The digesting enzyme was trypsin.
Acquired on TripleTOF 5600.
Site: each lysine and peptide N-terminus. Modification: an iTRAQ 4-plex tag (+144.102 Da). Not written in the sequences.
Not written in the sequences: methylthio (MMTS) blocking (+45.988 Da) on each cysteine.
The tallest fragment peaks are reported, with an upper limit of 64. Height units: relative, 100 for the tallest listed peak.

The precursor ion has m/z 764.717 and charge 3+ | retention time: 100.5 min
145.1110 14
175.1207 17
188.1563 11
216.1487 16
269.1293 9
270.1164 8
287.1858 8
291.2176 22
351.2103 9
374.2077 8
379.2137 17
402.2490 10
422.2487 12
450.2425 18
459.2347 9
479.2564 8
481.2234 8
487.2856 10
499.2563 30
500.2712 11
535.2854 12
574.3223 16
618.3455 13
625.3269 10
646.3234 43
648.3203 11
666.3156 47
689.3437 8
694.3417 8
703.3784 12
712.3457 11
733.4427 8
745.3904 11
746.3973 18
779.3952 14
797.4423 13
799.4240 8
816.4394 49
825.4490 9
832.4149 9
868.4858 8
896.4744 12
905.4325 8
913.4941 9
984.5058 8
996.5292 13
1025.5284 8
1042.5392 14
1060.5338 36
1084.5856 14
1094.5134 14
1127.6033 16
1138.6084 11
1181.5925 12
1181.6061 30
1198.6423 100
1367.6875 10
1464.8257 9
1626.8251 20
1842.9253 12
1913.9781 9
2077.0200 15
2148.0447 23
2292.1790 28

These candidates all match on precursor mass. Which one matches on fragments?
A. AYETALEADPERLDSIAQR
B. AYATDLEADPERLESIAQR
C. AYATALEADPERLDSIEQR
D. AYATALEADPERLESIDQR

B.

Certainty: 0.99
Peaks accounted for:
145.1110 → intact tag
175.1207 → y1
216.1487 → b1
351.2103 → a2
374.2077 → y3
379.2137 → b2
422.2487 → a3
450.2425 → b3
574.3223 → y5
625.3269 → int PERLE
648.3203 → b5-H2O
666.3156 → b5
703.3784 → y6
779.3952 → b6
799.4240 → y7-NH3
1084.5856 → y9-NH3
1094.5134 → b9
1181.6061 → y10-NH3
1198.6423 → y10
1367.6875 → y12-NH3
1626.8251 → y14
1842.9253 → y16
1913.9781 → y17
2077.0200 → y18